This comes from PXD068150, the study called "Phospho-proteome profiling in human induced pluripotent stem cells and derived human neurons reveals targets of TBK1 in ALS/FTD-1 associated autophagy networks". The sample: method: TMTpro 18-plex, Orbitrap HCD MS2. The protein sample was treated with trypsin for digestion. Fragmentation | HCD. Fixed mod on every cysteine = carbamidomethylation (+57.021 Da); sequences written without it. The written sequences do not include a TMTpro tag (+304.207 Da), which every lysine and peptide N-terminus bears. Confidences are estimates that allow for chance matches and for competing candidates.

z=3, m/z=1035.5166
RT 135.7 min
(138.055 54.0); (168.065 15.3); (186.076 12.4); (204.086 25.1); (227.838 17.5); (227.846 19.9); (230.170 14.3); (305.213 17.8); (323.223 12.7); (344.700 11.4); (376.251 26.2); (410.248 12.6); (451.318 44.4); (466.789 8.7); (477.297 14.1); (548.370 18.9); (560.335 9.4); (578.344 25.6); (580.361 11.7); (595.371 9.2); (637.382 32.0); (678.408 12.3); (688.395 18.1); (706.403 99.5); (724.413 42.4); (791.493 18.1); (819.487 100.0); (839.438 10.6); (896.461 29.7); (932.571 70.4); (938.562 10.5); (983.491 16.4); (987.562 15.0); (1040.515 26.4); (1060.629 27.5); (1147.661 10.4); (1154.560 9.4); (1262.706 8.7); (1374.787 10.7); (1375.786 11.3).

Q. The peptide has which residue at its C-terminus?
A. K (lysine).

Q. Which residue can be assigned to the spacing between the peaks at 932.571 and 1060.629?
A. Gap of 128.058 observed, consistent with residue mass 128.059 for glutamine (Q).

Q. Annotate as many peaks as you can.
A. [(451.318, "y1 +K"), (580.361, "y2 +E"), (637.382, "y3 +G"), (724.413, "y4 +S"), (839.438, "y5 +D"), (896.461, "y6 +G"), (983.491, "y7 +S"), (1040.515, "y8 +G"), (1154.560, "y9 +N"), (376.251, "b1 +A"), (477.297, "b2 +T"), (578.344, "b3 +T"), (706.403, "b4 +Q"), (819.487, "b5 +L"), (932.571, "b6 +I"), (1060.629, "b7 +Q"), (1147.661, "b8 +S"), (1374.787, "b10 +NL"), (560.335, "b3-H2O"), (688.395, "b4-H2O"), (678.408, "a4"), (791.493, "a5"), (305.213, "whole tag"), (1375.786, "b10 isotope")]

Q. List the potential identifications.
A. ATTQLIQSNLSNNM(+15.99)NNGSGDSGEK
Confidence: 99%

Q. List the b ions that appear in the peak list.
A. b1, b2, b3, b4, b5, b6, b7, b8 and b10.

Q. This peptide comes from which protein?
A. Roundabout homolog 1 (ROBO1, Q9Y6N7), residues 1074 to 1097.